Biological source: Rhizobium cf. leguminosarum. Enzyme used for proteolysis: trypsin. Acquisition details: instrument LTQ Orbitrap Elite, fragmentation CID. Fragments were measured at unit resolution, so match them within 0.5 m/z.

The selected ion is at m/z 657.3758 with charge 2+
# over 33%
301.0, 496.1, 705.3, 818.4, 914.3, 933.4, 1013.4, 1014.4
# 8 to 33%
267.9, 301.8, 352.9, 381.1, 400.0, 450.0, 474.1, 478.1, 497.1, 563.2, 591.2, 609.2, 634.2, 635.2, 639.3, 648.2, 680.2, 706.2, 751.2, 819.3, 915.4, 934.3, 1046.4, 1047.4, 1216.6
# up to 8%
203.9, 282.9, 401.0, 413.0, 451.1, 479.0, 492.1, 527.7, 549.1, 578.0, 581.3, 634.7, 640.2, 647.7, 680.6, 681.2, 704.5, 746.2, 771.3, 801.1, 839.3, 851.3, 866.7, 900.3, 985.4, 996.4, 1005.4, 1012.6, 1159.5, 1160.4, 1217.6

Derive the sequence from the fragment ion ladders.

Taking the precursor at m/z 657.3758 with its charge of 2+, we get a neutral mass of 1312.737 Da.

y-ion ladder, read starting at the C-terminus, from H2O plus a proton (19.018):
y2 203.9: +184.9 = a gap that fits A + N, or G + K/Q (order open)
y3 301.0: +97.1 = P
y4 400.0: +99.0 = V
y5 563.2: +163.2 = Y
y6 634.2: +71.0 = A
y7 705.3: +71.1 = A
y8 818.4: +113.1 = L/I
y9 933.4: +115.0 = D
y10 1046.4: +113.0 = L/I
y11 1159.5: +113.1 = L/I
y12 1216.6: +57.1 = G
MH+ - last y ion: 97.1 = P

b-ion series, N-terminus onward, starting at 1.007 (a proton):
b ion 267.9: +266.9 = a stretch that the mass alone does not identify
b ion 381.1: +113.2 = L/I
b ion 496.1: +115.0 = D
b ion 609.2: +113.1 = L/I
b ion 680.2: +71.0 = A
b ion 751.2: +71.0 = A
b ion 914.3: +163.1 = Y
b ion 1013.4: +99.1 = V
From the final b ion to the full peptide (MH+, water subtracted): 282.3 = a stretch that the mass alone does not identify

Result: PGLLDLAAYVP(184.9 Da), incomplete where a mass is shown. I and L are not distinguished.

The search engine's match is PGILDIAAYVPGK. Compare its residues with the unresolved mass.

184.9 Da is GK, whose residues add up to 185.116.
Peptide mass: 1312.739 Da (calculated).

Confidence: 0.99
Interpreted peaks: 203.9 (y2) | 301.0 (y3) | 400.0 (y4) | 563.2 (y5) | 634.2 (y6) | 705.3 (y7) | 818.4 (y8) | 933.4 (y9) | 1046.4 (y10) | 1159.5 (y11) | 1216.6 (y12) | 267.9 (b3) | 381.1 (b4) | 496.1 (b5) | 609.2 (b6) | 680.2 (b7) | 751.2 (b8) | 914.3 (b9) | 1013.4 (b10) | 282.9 (y3-H2O) | 478.1 (b5-H2O) | 591.2 (b6-H2O) | 581.3 (a6) | 985.4 (a10) | 352.9 (y7++ or a4) | 648.2 (parent-H2O++) | 401.0 (y4 isotope) | 479.0 (b5-H2O isotope) | 497.1 (b5 isotope) | 706.2 (y7 isotope) | 819.3 (y8 isotope) | 915.4 (b9 isotope) | 934.3 (y9 isotope) | 1014.4 (b10 isotope) | 1047.4 (y10 isotope) | 1160.4 (y11 isotope) | 1217.6 (y12 isotope)